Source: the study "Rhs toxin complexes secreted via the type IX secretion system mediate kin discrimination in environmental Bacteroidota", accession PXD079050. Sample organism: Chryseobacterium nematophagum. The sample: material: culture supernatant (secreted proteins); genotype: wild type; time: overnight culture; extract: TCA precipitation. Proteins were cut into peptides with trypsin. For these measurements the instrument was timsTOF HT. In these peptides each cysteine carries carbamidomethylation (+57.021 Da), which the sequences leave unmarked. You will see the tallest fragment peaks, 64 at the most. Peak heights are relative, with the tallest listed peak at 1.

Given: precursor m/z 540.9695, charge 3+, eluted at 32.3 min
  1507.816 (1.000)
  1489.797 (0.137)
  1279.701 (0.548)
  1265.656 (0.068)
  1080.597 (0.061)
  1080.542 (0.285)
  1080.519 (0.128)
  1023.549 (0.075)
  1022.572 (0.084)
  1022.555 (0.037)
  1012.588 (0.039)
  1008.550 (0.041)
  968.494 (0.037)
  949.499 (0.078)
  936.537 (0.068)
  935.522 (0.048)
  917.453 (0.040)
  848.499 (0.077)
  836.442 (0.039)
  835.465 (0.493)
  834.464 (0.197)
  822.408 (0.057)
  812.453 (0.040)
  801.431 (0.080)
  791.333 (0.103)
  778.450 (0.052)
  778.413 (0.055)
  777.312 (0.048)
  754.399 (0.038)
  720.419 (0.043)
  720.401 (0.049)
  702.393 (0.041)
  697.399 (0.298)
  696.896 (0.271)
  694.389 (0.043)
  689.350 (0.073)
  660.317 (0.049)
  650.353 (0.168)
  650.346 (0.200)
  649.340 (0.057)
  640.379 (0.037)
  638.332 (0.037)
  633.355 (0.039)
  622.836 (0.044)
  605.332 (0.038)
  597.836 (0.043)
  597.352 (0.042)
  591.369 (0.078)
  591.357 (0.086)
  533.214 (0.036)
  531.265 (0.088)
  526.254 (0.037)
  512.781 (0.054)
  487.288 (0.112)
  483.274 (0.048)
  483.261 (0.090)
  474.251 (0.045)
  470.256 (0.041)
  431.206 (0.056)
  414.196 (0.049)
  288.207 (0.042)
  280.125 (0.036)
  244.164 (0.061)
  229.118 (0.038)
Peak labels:
244.16	y2 +PK
591.36	y5 +PLH
720.40	y6 +Q[Deamidated]
848.50	y7 +K
935.52	y8 +S
1022.56	y9 +S
1279.70	y12 +SGL
696.90	y13++ +I
1507.82	y14 +D
754.40	y14++
229.12	b2 +ID
1489.80	y14-H2O
697.40	y13++ 13C
Assignment: IDISGLSSKQ[Deamidated]PLHPK 99%
Modifications: deamidation on Q10
Formula: C72H121N19O23
Theoretical neutral mass: 1619.8883 Da
Mass error: -1.0 ppm
Explained intensity: 41%
Bond coverage: 9 of 14
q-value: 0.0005
Precursor neutral mass: 1619.887 Da
Order taken from the database: S4-L6, P11-H13, P14-K15